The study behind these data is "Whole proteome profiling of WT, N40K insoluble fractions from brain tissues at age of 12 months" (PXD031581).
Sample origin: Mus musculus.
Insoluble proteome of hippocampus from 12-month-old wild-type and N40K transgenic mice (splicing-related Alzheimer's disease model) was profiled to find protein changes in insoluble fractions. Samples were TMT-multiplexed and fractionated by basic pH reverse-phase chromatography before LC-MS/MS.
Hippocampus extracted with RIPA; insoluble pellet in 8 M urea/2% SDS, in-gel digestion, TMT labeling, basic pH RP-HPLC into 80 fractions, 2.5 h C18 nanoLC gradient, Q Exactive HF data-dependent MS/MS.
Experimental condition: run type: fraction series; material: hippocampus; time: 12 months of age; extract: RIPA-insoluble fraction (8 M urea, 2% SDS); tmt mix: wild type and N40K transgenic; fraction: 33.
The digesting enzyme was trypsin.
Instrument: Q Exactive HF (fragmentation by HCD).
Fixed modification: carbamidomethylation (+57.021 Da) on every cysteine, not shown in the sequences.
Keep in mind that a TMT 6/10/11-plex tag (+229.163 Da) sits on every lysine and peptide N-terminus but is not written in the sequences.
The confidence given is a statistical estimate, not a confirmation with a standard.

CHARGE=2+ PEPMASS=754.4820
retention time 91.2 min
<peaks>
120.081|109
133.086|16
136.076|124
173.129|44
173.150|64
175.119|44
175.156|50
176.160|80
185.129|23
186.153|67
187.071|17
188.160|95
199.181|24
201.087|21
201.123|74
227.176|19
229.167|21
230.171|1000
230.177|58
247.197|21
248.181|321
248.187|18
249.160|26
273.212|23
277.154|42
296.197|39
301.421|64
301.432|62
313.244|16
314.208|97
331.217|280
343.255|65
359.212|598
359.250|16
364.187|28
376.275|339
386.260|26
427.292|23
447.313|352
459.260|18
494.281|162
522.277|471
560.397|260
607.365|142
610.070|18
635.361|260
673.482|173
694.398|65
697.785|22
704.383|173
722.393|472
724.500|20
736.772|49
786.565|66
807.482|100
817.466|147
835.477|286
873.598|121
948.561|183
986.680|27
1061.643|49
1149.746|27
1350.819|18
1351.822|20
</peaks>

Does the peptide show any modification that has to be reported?
No.

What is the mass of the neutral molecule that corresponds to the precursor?
Using (m/z − 1.00728) × 2, the mass is 1506.949 Da.

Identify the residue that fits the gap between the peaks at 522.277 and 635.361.
Observed 113.084, residue mass 113.084, matched to leucine or isoleucine (L/I).

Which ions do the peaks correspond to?
- imm(Y), 136.076
- internal LS-28, 173.129
- internal IA, 185.129
- internal II-28, 199.181
- internal LS, 201.123
- internal II, 227.176
- tag ion, 230.171
- internal YL-28, 249.160
- internal YL, 277.154
- internal LSI-18, 296.197
- internal LSI, 314.208
- a1, 331.217
- b1, 359.212
- y1-17, 359.250
- internal YLS, 364.187
- y1, 376.275
- internal LSII, 427.292
- y2, 447.313
- a2, 494.281
- b2, 522.277
- y3, 560.397
- a3, 607.365
- b3, 635.361
- y4, 673.482
- a4, 694.398
- b4-18, 704.383
- b4, 722.393
- y5, 786.565
- a5, 807.482
- b5-18, 817.466
- b5, 835.477
- y6, 873.598
- b6, 948.561
- y7, 986.680
- b7, 1061.643
- y8, 1149.746

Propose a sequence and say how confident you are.
EYLSIIIAK
Confidence in the match: 99%
Competing matches: none in contention

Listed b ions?
b1, b2, b3, b4, b5, b6 and b7.

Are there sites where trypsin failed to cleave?
No missed sites.